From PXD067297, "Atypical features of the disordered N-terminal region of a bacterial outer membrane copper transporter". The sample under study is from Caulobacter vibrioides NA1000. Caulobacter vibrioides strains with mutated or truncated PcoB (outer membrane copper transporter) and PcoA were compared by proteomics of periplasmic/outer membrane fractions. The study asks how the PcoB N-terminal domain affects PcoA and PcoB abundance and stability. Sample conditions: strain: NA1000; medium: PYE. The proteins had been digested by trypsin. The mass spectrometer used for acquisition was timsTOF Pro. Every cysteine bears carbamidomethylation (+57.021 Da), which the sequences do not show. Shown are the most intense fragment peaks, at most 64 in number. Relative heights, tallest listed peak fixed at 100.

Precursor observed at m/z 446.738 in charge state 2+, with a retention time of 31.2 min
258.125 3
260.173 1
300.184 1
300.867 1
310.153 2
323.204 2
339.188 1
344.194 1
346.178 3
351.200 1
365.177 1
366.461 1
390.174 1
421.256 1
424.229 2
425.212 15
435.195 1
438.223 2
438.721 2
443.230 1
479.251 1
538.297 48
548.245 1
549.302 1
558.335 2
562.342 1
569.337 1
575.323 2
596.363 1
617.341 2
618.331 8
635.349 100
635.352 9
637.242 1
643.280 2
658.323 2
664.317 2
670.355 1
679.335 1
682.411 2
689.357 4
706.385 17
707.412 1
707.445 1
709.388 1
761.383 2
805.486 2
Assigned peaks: y4 = 538.297, y6 = 706.385, y3 = 425.212, y5 = 635.352, y5-NH3 = 618.331, y6-NH3 = 689.357, b2 = 258.125, y5-H2O = 617.341, precursor-NH3(2+) = 438.223
Best candidate: WAPLSYR (99%)
Modified residues: none | Molecular formula: C43H61N11O10 | Calculated monoisotopic mass: 891.4603 Da | Backbone bonds with an ion: 4 of 6 | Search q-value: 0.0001 | Observed mass: 891.461 Da | Order taken from the database: S5-R7